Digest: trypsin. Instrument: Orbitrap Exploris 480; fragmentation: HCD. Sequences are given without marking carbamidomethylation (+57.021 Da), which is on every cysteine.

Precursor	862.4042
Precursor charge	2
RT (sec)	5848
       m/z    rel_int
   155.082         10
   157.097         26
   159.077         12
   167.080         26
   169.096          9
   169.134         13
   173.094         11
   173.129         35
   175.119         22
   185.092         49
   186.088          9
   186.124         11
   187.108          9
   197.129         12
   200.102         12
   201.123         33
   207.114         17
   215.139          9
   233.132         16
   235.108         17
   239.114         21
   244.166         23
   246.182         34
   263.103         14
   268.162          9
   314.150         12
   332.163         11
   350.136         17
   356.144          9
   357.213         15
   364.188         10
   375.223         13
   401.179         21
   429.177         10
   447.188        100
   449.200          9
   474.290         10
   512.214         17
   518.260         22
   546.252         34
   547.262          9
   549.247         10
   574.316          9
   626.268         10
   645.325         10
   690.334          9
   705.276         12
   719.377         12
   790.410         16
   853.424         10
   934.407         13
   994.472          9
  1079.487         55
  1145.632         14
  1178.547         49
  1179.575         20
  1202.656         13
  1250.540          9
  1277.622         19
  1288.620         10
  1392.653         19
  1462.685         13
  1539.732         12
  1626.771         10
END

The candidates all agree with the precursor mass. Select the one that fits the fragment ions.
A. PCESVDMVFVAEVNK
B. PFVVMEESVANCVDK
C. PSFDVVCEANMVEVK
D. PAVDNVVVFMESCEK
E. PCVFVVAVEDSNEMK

Result: C, PSFDVVCEANMVEVK. Matched ions (b and y): 1 for A, 3 for B, 18 for C, 4 for D and 1 for E.

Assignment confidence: 99%
Annotation: 157.097 is a2, 167.080 is b2-H2O, 185.092 is b2, 186.088 is internal AN, 207.114 is internal SF-CO, 235.108 is internal SF, 246.182 is y2, 263.103 is internal FD, 314.150 is b3-H2O, 332.163 is b3, 350.136 is internal SFD, 357.213 is y3-H2O, 375.223 is y3, 429.177 is b4-H2O, 447.188 is b4, 449.200 is internal SFDV, 474.290 is y4, 518.260 is a5, 546.252 is b5, 645.325 is b6, 719.377 is y6, 790.410 is y7, 934.407 is b8, 1079.487 is y9, 1178.547 is y10, 1250.540 is b11, 1277.622 is y11, 1392.653 is y12, 1539.732 is y13, 1626.771 is y14